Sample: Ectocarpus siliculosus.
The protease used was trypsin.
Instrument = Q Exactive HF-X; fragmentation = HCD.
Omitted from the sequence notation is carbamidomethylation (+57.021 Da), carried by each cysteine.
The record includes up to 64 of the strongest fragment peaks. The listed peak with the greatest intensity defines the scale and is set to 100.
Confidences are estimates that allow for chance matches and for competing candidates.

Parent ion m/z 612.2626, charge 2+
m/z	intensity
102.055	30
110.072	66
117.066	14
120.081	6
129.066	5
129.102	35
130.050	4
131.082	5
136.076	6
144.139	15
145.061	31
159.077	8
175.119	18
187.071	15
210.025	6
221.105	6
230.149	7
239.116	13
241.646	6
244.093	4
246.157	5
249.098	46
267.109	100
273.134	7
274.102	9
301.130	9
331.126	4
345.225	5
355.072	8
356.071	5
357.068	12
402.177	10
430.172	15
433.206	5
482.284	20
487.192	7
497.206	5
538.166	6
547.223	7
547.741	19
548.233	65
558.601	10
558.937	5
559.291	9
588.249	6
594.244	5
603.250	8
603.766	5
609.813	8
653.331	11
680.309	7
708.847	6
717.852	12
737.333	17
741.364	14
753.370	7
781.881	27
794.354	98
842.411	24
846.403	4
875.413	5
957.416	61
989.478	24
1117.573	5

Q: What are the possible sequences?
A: [Acetyl]-SHYGGGGGGYGGR, probability 99%

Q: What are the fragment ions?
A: y1 +R (175.119), y8 (680.309), y9 +G (737.333), y10 +G (794.354), y11 +Y (957.416), y12^2 +H (547.741), b1 +[Acetyl]-S (130.050), b2 +H (267.109), b3 +Y (430.172), b4 +G (487.192), b2-H2O (249.098), a1 (102.055), a2 (239.116), a3 (402.177), internal-HY-CO (273.134), internal-HY (301.130), Imm-H (110.072), Imm-Y (136.076)
Likely interfering peptide: SGEGAESTKFTSGDHVAR/3 at m/z 612.62, with b2 (145.061), y2 (246.157), b3 (274.102), b4 (331.126), y3 (345.225), y4 (482.284), y7 (741.364), y8 (842.411), y9 (989.478), y10 (1117.573)